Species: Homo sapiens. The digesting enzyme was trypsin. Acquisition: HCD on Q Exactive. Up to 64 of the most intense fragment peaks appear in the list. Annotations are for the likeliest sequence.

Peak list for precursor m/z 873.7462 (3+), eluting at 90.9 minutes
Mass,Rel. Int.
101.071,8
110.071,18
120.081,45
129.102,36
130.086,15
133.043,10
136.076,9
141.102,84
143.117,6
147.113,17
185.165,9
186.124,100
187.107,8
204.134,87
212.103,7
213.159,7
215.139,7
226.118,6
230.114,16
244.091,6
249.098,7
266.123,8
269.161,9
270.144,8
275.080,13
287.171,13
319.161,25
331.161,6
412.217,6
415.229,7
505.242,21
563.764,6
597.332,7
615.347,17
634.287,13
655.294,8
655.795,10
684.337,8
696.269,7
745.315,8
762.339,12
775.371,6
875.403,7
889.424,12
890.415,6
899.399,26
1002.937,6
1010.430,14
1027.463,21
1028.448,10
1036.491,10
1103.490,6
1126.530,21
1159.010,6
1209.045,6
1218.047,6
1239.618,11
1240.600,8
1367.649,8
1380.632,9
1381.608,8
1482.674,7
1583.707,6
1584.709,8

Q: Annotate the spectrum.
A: y1 at 147.113, y2 at 204.134, y3 at 319.161, y4 at 505.242, y5 at 634.287, y6 at 762.339, y7 at 899.399, y8 at 1027.463, y9 at 1126.530, y9++ at 563.764, y10 at 1239.618, y12 at 1367.649, y12++ at 684.337, y13 at 1482.674, y17++ at 1002.937, b1 at 186.124, b2 at 287.171, b3 at 415.229, b5 at 615.347, b6 at 775.371, b7 at 889.424, b8 at 1036.491, b11++ at 655.294, b12 at 1380.632, y1-H2O at 129.102, y1-NH3 at 130.086, y2-NH3 at 187.107, y6-NH3 at 745.315, y8-NH3 at 1010.430, y21-NH3++ at 1209.045, b2-H2O at 269.161, b2-NH3 at 270.144, b5-H2O at 597.332, int(LV-CO) at 185.165, int(TQ-H2O) at 212.103, int(LV) at 213.159, int(TQ) at 230.114, int(DGA) at 244.091, int(QH) at 266.123, int(C(cam)N) at 275.080, int(TQT) at 331.161, Q immonium at 101.071, H immonium at 110.071, F immonium at 120.081, C(cam) immonium at 133.043, b11++ isotope at 655.795

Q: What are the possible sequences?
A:
#1 (cam)-KTQTVC(cam)NFTDGALVQHQEWDGK, probability 0.90

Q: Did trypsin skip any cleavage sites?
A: 1, C-terminal to K1.